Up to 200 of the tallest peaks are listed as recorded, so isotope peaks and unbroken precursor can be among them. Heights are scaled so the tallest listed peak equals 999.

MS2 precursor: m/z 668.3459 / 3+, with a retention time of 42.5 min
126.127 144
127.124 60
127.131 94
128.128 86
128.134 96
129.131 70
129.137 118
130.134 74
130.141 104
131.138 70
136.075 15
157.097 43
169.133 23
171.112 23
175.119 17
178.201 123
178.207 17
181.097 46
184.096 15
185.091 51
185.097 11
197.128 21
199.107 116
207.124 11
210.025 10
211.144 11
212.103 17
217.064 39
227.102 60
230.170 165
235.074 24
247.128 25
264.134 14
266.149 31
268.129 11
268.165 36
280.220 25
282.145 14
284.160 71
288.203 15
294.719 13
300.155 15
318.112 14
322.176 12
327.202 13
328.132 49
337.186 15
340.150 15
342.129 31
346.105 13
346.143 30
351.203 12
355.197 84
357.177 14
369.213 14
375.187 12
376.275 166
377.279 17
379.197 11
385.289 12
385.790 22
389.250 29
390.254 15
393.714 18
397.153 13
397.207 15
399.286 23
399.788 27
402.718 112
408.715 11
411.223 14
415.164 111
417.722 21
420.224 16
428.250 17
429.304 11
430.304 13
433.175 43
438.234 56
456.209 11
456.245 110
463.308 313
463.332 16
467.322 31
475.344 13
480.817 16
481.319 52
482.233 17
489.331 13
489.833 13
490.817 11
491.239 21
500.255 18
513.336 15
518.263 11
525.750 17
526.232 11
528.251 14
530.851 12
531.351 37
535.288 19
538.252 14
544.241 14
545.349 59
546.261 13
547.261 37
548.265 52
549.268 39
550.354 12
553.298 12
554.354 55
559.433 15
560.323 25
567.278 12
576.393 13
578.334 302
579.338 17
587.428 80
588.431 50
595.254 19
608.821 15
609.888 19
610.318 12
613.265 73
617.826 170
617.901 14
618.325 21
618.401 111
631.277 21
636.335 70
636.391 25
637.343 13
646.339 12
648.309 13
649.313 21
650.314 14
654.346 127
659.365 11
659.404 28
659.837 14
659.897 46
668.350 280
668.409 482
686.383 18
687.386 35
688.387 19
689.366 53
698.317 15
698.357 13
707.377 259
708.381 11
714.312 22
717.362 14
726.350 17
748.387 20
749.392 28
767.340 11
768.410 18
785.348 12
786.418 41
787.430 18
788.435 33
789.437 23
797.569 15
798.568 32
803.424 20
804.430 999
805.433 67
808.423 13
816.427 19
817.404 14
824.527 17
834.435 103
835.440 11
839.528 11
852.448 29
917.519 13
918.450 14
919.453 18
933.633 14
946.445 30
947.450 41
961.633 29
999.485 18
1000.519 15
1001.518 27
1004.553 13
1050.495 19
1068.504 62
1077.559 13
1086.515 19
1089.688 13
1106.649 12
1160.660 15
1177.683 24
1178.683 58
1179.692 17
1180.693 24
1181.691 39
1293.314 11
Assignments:
y1 +K(tmt)	376.275
y2 +S	463.308
y3 +D	578.334
y4 +E	707.377
y5 +P	804.430
y5 2+	402.718
y6 +L	917.519
y7 +S	1004.553
b2 +SP	185.091
b3 +V	284.160
b4 +A	355.197
b5 +T	456.245
b6 +P	553.298
b7 +T	654.346
b9 +PT	852.448
b10 +M(ox)	999.485
b11 +S	1086.515
y3-H2O	560.323
y4-H2O	689.366
y5-H2O	786.418
y5-H2O 2+	393.714
b3-H2O	266.149
b4-H2O	337.186
b5-H2O	438.234
b6-H2O	535.288
b7-H2O	636.335
b9-H2O	834.435
b11-H2O	1068.504
a2	157.097
a4	327.202
a5	428.250
parent 3+	668.350
internal PV-CO	169.133
internal VA	171.112
internal TP-H2O	181.097
internal PV	197.128
internal TP	199.107
internal LP	211.144
internal M(ox)S-H2O	217.064
internal PE	227.102
internal M(ox)S	235.074
internal PVA	268.165
internal TPT-H2O	282.145
internal TPT	300.155
internal PTM(ox)-H2O	328.132
internal PED	342.129
internal PTM(ox)	346.143
internal PVAT	369.213
internal TPTP	397.207
internal PTM(ox)S	433.175
internal PTPTM(ox)	544.241
internal PTM(ox)SL	546.261
internal PTPTM(ox)S	631.277
tag ion	230.170
reporter ion	126.127
reporter ion	127.124
reporter ion	127.131
reporter ion	128.128
reporter ion	128.134
reporter ion	129.131
reporter ion	129.137
reporter ion	130.134
reporter ion	130.141
reporter ion	131.138
y1 isotope	377.279
y3 isotope	579.338
b7-H2O isotope	637.343
y4 isotope	708.381
y5 isotope	805.433
b9-H2O isotope	835.440
Putative IDs: {"SPVATPTPTM(ox)SLPEDSK(tmt)": "99%"}
Modifications: oxidation on M10 and a TMT 6/10/11-plex tag on K17 | Formula: C83[13C]4H144N19[15N]O31S | Error: +1.4 ppm | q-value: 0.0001 | From protein: Lipopolysaccharide-binding protein (Lbp, Q61805) | Location: 258-274 | Organism: Mus musculus | Residues whose order the peaks leave open: S1-P2, P8-T9

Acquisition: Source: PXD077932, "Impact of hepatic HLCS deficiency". Sample origin: Mus musculus. Recorded for this sample: run type: fraction series; material: liver; genotype: Hlcs floxed; time: 24 h fasted; tmt mix: eGFP-injected control and iCre-injected Hlcs liver knockout; fraction: 7. Cleaved with trypsin. Instrument: Orbitrap Fusion Lumos (fragmentation by HCD).